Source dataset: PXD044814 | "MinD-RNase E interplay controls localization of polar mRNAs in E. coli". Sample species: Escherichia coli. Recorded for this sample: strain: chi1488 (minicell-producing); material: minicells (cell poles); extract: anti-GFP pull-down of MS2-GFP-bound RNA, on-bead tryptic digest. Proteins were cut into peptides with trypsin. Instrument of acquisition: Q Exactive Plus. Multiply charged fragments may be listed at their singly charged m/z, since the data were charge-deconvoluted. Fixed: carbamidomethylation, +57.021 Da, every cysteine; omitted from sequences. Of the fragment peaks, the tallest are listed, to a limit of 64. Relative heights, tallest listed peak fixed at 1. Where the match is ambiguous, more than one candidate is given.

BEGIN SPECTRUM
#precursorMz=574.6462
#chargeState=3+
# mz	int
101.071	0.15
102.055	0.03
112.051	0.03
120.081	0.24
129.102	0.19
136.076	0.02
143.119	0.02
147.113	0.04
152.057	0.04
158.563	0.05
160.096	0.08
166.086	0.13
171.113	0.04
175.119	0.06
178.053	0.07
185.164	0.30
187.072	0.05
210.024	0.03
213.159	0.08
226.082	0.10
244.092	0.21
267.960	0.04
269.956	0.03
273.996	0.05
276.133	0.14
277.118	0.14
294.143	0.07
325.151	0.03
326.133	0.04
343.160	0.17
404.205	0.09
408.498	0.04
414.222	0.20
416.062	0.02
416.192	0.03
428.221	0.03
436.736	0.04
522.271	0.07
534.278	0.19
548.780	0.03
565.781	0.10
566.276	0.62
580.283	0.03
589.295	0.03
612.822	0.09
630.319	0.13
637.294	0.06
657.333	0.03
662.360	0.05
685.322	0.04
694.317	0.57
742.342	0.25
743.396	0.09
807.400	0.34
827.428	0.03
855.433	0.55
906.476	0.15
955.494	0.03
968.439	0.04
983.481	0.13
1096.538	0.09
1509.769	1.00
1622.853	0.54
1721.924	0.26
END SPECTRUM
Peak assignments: y1+ at 175.119, y7+ at 968.439, y8+ at 1096.538, y8++ at 548.780, y9++ at 612.822, y10++ at 662.360, y12+ at 1509.769, y13+ at 1622.853, b2+ at 213.159, a2+ at 185.164, prec+ at 1721.924, Imm-E at 102.055, Imm-Y at 136.076
Top hit: VLGEVKKEYCDLLR
Probability correct: 99%
Modifications: only the fixed ones; Formula: C76H128N20O23S; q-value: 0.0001; From protein: GMP synthase [glutamine-hydrolyzing] (guaA, P64295); Taxon: Escherichia coli; Precursor neutral mass: 1720.917 Da; Order not shown by the fragments: G3-E4, E8-L13